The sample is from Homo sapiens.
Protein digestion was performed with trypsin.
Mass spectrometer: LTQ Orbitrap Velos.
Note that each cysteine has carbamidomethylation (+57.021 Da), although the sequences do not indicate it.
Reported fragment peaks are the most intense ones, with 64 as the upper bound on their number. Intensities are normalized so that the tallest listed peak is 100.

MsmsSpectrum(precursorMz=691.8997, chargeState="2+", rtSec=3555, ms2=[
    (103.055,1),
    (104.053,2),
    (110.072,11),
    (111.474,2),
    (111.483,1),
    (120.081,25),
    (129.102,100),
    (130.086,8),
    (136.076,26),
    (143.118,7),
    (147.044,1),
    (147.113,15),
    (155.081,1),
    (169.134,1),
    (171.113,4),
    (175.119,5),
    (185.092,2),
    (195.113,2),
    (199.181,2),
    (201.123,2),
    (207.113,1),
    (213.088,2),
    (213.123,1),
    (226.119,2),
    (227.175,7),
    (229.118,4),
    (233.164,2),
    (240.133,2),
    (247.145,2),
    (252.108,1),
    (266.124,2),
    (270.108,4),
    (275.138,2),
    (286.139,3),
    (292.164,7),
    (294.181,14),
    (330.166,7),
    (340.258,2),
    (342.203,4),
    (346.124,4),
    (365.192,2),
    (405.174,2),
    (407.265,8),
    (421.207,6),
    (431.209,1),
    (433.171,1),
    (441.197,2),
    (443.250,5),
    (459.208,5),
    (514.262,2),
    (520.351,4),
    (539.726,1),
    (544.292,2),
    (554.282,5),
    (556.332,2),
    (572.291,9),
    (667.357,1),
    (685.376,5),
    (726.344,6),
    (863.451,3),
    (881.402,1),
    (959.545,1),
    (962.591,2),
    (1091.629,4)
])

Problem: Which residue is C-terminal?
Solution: It is lysine (K).

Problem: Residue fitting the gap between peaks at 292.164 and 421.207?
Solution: The gap comes to 129.043. The residue that fits is glutamate (E), residue mass 129.043.

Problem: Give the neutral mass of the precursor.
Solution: 1381.785 Da [(m/z − 1.00728) × 2].

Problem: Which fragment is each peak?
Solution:
- 147.113: y1 +K
- 294.181: y2 +F
- 407.265: y3 +L
- 520.351: y4 +I
- 962.591: y8
- 1091.629: y9 +E
- 292.164: b2 +YK
- 421.207: b3 +E
- 863.451: b7
- 129.102: y1-H2O
- 130.086: y1-NH3
- 275.138: b2-NH3
- 330.166: internal TDL
- 340.258: internal LLI
- 342.203: internal DLL
- 346.124: internal ETD
- 443.250: internal TDLL
- 459.208: internal ETDL
- 120.081: F immonium
- 136.076: Y immonium

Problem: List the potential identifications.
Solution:
1. YKETDLLILFK, 0.99